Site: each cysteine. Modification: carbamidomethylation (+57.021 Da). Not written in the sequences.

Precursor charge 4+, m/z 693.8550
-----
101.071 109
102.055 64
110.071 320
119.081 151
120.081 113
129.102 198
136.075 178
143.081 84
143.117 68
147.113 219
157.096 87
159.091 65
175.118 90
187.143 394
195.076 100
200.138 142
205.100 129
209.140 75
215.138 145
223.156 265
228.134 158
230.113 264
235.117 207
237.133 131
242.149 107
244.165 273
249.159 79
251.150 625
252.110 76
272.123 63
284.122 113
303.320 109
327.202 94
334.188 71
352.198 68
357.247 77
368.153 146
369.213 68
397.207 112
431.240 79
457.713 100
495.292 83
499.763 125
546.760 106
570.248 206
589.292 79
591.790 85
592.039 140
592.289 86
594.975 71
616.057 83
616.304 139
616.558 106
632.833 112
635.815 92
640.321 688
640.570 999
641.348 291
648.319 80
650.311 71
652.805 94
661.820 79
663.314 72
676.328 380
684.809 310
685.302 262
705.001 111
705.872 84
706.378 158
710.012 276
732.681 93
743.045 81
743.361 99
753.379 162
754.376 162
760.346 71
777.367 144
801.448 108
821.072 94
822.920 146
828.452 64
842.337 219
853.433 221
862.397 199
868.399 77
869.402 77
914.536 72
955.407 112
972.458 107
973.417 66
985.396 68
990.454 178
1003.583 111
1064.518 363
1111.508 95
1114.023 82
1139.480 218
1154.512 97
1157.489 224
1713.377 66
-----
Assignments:
- y1 +K, 147.113
- y2 +P, 244.165
- y6, 648.319
- y7 +E, 777.367
- y8^2 +H, 457.713
- y19^2, 1064.518
- y19^3, 710.012
- y20^3 +V, 743.045
- y22^3 +PH, 821.072
- y22^4, 616.057
- y23^3 +P, 853.433
- y23^4, 640.321
- b2 +TL, 215.138
- y1-18, 129.102
- y3-18, 327.202
- a2, 187.143
- int. PHV, 334.188
- int. PPHV, 431.240
- E immonium, 102.055
- H immonium, 110.071
- F immonium, 120.081
- y22^4 13C, 616.304
- y22^4 13C2, 616.558
- y23^4 13C, 640.570
Proposed peptide: TLPPHVPSLTNRPVDSFHESDTTPK
Chance of being right: 90%
Lower-ranked matches: -
Modified residues: none
Calculated mass: 2771.3879 Da
Explained intensity: 35%
Bonds covered: 9 of 24
Observed mass: 2771.391 Da
Residues whose order the peaks leave open: T1-L2, P4-H5, P7-F17, S20-T23

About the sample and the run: Digestion was done with trypsin. Fragmentation = HCD.